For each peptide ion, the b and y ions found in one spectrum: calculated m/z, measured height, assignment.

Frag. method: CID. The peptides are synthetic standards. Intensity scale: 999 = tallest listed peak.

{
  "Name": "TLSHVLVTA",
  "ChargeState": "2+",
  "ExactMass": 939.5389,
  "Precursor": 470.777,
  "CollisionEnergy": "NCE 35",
  "masses": [191.1026, 215.1390, 290.1711, 302.1711, 363.7109, 375.7291, 403.2551, 420.2529, 426.2529, 439.2299, 502.3235, 538.2984, 639.3824, 651.3824, 726.4145, 750.4509, 851.4985],
  "heights": [398, 43, 95, 1, 2, 51, 61, 1, 999, 17, 5, 29, 15, 235, 119, 835, 104],
  "ann": ["y2+", "b2+", "y3+", "b3+", "y7++", "b7++", "y4+", "y8++", "b8++", "b4+", "y5+", "b5+", "y6+", "b6+", "y7+", "b7+", "b8+"]
}

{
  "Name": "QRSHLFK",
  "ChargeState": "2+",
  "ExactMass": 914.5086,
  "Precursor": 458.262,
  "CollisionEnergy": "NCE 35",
  "masses": [147.1128, 255.1326, 285.1670, 294.1812, 311.6746, 372.1990, 385.2088, 394.2323, 407.2653, 509.2579, 544.3242, 622.3420, 631.3562, 769.4104, 787.4573],
  "heights": [127, 32, 38, 315, 264, 74, 406, 122, 136, 243, 30, 999, 55, 765, 120],
  "ann": ["y1+", "b4++", "b2+", "y2+", "b5++", "b3+", "b6++", "y6++", "y3+", "b4+", "y4+", "b5+", "y5+", "b6+", "y6+"]
}

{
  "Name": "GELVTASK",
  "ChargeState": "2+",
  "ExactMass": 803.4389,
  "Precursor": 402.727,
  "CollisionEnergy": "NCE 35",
  "masses": [147.1128, 187.0713, 234.1448, 253.1527, 300.1554, 305.1819, 309.6947, 374.2160, 406.2296, 500.2715, 505.2980, 571.3086, 618.3821, 658.3406, 747.4247],
  "heights": [138, 388, 304, 14, 999, 115, 125, 530, 171, 54, 816, 66, 802, 103, 3],
  "ann": ["y1+", "b2+", "y2+", "y5++", "b3+", "y3+", "y6++", "y7++", "y4+", "b5+", "y5+", "b6+", "y6+", "b7+", "y7+"]
}

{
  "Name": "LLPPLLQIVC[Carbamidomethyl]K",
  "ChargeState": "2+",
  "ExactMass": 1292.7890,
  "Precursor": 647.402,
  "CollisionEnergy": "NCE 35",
  "masses": [227.1754, 307.1435, 324.1809, 324.2282, 406.2119, 421.2809, 437.2650, 485.7914, 519.2960, 534.3177, 534.3650, 590.8597, 760.4386, 775.5076, 873.5226, 888.5917, 970.5754, 987.6601, 1067.6282, 1147.6908],
  "heights": [9, 2, 2, 2, 2, 1, 1, 1, 1, 999, 999, 3, 1, 1, 1, 2, 11, 3, 45, 1],
  "ann": ["b2+", "y2+", "y5++", "b3+", "y3+", "b4+", "y7++", "y8++", "y4+", "y9++", "b5+", "y10++", "y6+", "b7+", "y7+", "b8+", "y8+", "b9+", "y9+", "b10+"]
}

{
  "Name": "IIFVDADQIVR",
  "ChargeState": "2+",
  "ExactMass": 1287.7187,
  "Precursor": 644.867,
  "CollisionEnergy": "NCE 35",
  "masses": [227.1754, 274.1874, 351.2007, 374.2438, 387.2714, 408.7141, 458.2484, 473.3122, 515.3300, 531.7825, 588.3246, 588.3392, 630.3569, 659.3763, 701.3940, 774.4033, 816.4210, 902.4618, 915.4894, 1015.5459, 1062.5579, 1114.6143, 1175.6418],
  "heights": [197, 125, 6, 248, 89, 3, 6, 154, 76, 609, 788, 788, 201, 53, 205, 57, 833, 60, 401, 136, 999, 201, 51],
  "ann": ["b2+", "y2+", "y6++", "b3+", "y3+", "y7++", "y8++", "b4+", "y4+", "y9++", "y10++", "b5+", "y5+", "b6+", "y6+", "b7+", "y7+", "b8+", "y8+", "b9+", "y9+", "b10+", "y10+"]
}

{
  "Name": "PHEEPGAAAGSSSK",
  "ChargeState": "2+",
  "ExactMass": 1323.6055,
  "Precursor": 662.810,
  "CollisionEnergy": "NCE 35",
  "masses": [234.1448, 235.1190, 304.1559, 321.1768, 359.6614, 364.1616, 368.1852, 395.1799, 408.2089, 459.2092, 465.2303, 493.2041, 502.7253, 536.2675, 545.7542, 589.7573, 590.2569, 607.3046, 614.2836, 647.2784, 678.3417, 718.3155, 735.3632, 789.3526, 832.4159, 860.3897, 917.4112, 961.4585, 1004.4432, 1090.5011, 1091.4752, 1178.5072, 1227.5601],
  "heights": [9, 410, 3, 18, 2, 87, 2, 4, 13, 8, 76, 358, 9, 61, 10, 12, 15, 77, 583, 24, 21, 55, 30, 48, 999, 62, 17, 303, 26, 641, 272, 29, 6],
  "ann": ["y2+", "b2+", "y7++", "y3+", "b7++", "b3+", "y9++", "b8++", "y4+", "b10++", "y5+", "b4+", "b11++", "y6+", "y12++", "b13++", "b5+", "y7+", "y13++", "b6+", "y8+", "b7+", "y9+", "b8+", "y10+", "b9+", "b10+", "y11+", "b11+", "y12+", "b12+", "b13+", "y13+"]
}

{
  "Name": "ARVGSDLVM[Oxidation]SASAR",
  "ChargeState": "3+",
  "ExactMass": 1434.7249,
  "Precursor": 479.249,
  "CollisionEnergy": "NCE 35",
  "masses": [164.1106, 167.0977, 175.1190, 202.6162, 228.1455, 236.1373, 246.1323, 246.1561, 293.6508, 319.6500, 327.2139, 333.1881, 350.1928, 369.1842, 384.2354, 399.7271, 404.2252, 425.7262, 471.2674, 473.2448, 483.2397, 491.2572, 516.7607, 552.2793, 555.2664, 586.2944, 595.7953, 604.8006, 631.3139, 638.2927, 699.3784, 737.3610, 798.4468, 850.4451, 945.4822],
  "heights": [1, 2, 40, 1, 55, 3, 62, 62, 10, 593, 16, 288, 226, 227, 15, 737, 197, 55, 28, 170, 2, 524, 215, 199, 14, 79, 84, 17, 25, 999, 533, 48, 342, 2, 16],
  "ann": ["b3++", "y3++", "y1+", "y4++", "b2+", "b5++", "y5++", "y2+", "b6++", "y6++", "b3+", "y3+", "b7++", "y7++", "b4+", "b8++", "y4+", "y8++", "b5+", "b9++", "y9++", "y5+", "b10++", "b11++", "y11++", "b6+", "b12++", "y12++", "b13++", "y6+", "b7+", "y7+", "b8+", "y8+", "b9+"]
}